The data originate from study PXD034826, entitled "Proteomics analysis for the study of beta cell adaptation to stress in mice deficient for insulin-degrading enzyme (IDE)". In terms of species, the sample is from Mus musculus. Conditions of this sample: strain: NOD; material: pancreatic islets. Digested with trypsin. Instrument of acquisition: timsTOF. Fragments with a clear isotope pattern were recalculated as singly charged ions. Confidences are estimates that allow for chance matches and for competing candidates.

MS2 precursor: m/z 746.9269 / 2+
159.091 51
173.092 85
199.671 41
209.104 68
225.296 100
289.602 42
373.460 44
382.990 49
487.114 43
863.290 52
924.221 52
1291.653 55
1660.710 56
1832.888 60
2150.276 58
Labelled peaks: y2 +PG (173.092)
First choice: LLDQIVEKGRPAPG (tentative, 40%)